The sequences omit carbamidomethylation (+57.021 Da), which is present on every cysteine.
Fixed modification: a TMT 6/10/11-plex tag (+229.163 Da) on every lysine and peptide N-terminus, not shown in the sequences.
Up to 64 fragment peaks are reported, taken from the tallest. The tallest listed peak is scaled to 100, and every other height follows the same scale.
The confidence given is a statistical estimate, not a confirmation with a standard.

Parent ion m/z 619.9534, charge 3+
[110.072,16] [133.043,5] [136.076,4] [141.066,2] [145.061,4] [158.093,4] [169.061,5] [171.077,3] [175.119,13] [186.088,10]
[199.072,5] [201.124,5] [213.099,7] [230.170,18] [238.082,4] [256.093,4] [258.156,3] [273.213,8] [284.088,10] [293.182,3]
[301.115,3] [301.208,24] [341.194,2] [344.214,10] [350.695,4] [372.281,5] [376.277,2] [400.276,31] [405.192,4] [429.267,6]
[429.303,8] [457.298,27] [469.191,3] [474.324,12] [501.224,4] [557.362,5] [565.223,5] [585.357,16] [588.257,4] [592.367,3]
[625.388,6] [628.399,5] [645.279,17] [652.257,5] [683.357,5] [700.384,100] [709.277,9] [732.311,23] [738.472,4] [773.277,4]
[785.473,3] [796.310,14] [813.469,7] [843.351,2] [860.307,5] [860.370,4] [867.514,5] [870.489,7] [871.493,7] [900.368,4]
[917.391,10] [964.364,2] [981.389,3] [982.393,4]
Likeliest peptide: AVGQDLGQSGSCM(+15.99)M(+15.99)R (confident, 99%)
Mods: oxidation on M13 and oxidation on M14; Monoisotopic mass: 1856.8382 Da; Bond coverage: 11 of 14; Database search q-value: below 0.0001; Protein: Viking, isoform A (vkg, Q9VMV5); Protein positions: 1552-1566; Protein's organism: Drosophila melanogaster; Order not fixed by the main ion series: G10-C12
Explained peaks: 133.04 [immonium C(cam)]; 145.06 [internal SG]; 158.09 [y1-NH3]; 175.12 [y1]; 186.09 [internal GQ]; 230.17 [whole tag]; 258.16 [y2-CH4SO]; 273.21 [a1]; 301.12 [internal GQD]; 301.21 [b1]; 372.28 [a2]; 400.28 [b2]; 405.19 [y3-CH4SO]; 429.30 [a3]; 457.30 [b3]; 469.19 [y3]; 557.36 [a4]; 565.22 [y4-CH4SO]; 585.36 [b4]; 652.26 [y5-CH4SO]; 683.36 [b5-NH3]; 700.38 [b5]; 709.28 [y6-CH4SO]; 773.28 [y6]; 785.47 [a6]; 796.31 [y7-CH4SO]; 813.47 [b6]; 860.31 [y7]; 870.49 [b7]; 871.49 [b7 isotope]; 981.39 [y9-CH4SO]; 982.39 [y9-CH4SO isotope]

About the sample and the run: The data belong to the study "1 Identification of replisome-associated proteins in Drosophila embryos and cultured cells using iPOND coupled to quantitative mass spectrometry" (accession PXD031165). The sample was prepared from Drosophila melanogaster. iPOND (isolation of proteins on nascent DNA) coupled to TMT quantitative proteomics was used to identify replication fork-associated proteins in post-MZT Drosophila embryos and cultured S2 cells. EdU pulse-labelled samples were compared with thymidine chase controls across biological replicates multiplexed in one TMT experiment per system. Sample details: extract: iPOND streptavidin pull-down of EdU-labelled nascent chromatin; multiplexed conditions: EdU pulse and thymidine chase replicates. The digesting enzyme was trypsin. The method of fragmentation was HCD.